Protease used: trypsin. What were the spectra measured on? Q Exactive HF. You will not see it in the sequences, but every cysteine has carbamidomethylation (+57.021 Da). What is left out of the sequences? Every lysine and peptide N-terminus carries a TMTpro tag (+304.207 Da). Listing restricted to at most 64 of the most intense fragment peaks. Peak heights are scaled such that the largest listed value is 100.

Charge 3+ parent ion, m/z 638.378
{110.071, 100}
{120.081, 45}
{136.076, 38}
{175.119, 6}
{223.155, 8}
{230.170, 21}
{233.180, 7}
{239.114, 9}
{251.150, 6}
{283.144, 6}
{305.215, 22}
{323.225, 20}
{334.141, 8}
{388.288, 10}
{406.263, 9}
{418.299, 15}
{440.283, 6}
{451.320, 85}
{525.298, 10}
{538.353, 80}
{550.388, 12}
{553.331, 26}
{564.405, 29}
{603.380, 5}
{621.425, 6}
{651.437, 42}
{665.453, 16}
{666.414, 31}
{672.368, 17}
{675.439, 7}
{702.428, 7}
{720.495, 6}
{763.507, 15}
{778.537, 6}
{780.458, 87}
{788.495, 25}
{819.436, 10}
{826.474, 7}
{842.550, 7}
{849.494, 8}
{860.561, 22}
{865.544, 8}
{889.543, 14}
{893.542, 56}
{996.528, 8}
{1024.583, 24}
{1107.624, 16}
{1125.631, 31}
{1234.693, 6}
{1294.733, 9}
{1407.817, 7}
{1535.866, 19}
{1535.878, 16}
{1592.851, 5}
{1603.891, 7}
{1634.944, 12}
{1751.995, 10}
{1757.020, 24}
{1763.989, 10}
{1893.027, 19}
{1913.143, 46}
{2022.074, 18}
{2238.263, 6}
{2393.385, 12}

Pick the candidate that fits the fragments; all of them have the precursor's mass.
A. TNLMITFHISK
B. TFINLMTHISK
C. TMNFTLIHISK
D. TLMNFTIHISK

B, i.e. TFINLMTHISK. Match counts for b and y ions: 6 for A, 12 for B, 6 for C and 6 for D.

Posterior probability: 0.99
Assignments: 110.071 [Imm-H], 780.458 [b_4], 451.320 [y_1], 538.353 [y_2], 893.542 [b_5], 120.081 [Imm-F], 651.437 [y_3], 666.414 [b_3], 1125.631 [b_7], 553.331 [b_2], 788.495 [y_4], 1024.583 [b_6], 305.215 [tag ion], 1107.624 [b_7-H2O], 889.543 [y_5], 239.114 [internal TH], 406.263 [b_1], 223.155 [internal HI-CO], 865.544 [a_5], 251.150 [internal HI]